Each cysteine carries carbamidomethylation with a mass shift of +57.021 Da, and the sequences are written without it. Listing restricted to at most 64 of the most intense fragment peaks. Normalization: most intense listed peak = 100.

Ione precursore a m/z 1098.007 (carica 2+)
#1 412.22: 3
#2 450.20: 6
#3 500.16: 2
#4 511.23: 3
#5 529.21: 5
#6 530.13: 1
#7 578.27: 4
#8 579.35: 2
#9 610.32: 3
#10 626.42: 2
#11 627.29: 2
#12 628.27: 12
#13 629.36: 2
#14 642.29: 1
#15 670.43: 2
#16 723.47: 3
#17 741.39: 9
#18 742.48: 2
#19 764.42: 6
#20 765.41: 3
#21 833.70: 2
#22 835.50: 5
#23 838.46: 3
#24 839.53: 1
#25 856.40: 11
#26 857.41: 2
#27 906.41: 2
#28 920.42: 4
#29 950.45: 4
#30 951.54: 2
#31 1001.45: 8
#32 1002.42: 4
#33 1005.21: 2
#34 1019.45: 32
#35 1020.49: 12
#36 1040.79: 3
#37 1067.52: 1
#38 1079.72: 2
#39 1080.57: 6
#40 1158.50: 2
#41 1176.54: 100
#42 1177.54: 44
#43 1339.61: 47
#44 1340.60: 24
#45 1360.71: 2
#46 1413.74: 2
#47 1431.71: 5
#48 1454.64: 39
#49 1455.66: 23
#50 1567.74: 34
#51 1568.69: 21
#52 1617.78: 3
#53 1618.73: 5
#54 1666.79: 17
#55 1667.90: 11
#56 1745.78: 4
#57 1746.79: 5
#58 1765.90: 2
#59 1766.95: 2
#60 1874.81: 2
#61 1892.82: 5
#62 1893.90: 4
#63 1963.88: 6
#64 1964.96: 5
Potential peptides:
  DAGADVVLDYPEDAWQFAGR - 99%
PTMs: none
Matched intensity: 93%
Bonds covered: 13 of 19
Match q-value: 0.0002
Fragment assignments: b_5-H2O = 412.22 | y_4 = 450.20 | b_6-H2O = 511.23 | b_6 = 529.21 | b_6 13C = 530.13 | y_5 = 578.27 | y_5 13C = 579.35 | b_7-H2O = 610.32 | b_7 = 628.27 | b_7 13C = 629.36 | b_8-H2O = 723.47 | b_8 = 741.39 | b_8 13C = 742.48 | y_6 = 764.42 | y_6 13C = 765.41 | y_7 = 835.50 | b_9-H2O = 838.46 | b_9-H2O 13C = 839.53 | b_9 = 856.40 | b_9 13C = 857.41 | y_8 = 950.45 | y_8 13C = 951.54 | b_10-H2O = 1001.45 | b_10-H2O 13C = 1002.42 | b_10 = 1019.45 | b_10 13C = 1020.49 | y_19++ = 1040.79 | y_10-H2O = 1158.50 | y_10 = 1176.54 | y_10 13C = 1177.54 | y_11 = 1339.61 | y_11 13C = 1340.60 | b_14 = 1431.71 | y_12 = 1454.64 | y_12 13C = 1455.66 | y_13 = 1567.74 | y_13 13C = 1568.69 | b_15 = 1617.78 | y_14 = 1666.79 | y_14 13C = 1667.90 | b_16 = 1745.78 | b_16 13C = 1746.79 | b_17-H2O = 1874.81 | b_17 = 1892.82 | b_17 13C = 1893.90 | b_18 = 1963.88 | b_18 13C = 1964.96

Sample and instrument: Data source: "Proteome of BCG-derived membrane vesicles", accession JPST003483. The analysed material came from Mycobacterium tuberculosis variant bovis BCG. The sample: strain: BCG; material: membrane vesicles; extract: SDS-PAGE in-gel tryptic digest. Digest: trypsin. Acquired on LTQ Orbitrap Velos Pro. Fragment tolerance: 0.5 m/z.